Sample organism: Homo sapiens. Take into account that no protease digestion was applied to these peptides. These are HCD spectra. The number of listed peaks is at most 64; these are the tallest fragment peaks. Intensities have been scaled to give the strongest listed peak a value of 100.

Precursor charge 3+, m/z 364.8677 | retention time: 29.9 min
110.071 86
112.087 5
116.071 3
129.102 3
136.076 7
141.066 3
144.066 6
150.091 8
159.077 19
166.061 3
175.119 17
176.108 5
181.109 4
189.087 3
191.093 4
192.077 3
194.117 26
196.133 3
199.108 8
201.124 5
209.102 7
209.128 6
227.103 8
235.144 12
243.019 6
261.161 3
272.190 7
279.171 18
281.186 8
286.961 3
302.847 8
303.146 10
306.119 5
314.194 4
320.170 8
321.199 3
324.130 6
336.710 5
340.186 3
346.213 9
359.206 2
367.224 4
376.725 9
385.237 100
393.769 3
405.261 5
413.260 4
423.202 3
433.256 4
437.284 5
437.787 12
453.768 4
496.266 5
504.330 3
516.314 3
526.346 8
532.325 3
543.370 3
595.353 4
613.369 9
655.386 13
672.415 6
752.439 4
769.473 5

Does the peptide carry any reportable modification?
No.

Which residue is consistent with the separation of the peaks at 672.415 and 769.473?
The gap amounts to 97.058; the matching residue is proline (P) at residue mass 97.053.

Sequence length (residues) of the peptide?
9 residues in total.

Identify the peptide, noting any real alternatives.
  DAHPELVRR - 99%

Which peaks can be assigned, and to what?
mz,ion
385.237,y6++
110.071,immonium H
159.077,a2
175.119,y1
655.386,y5-NH3
376.725,y6-NH3++
302.847,y7+++
199.108,internal-PE-CO
526.346,y4-NH3
227.103,internal-PE
272.190,y4++
209.102,internal-AH
672.415,y5
324.130,b3
112.087,immonium R-NH3
769.473,y6
336.710,y5++
306.119,b3-H2O
595.353,internal-PELVR
453.768,y7++
413.260,y3-NH3
752.439,y6-NH3
181.109,internal-AH-CO
314.194,y2-NH3
340.186,internal-PEL
543.370,y4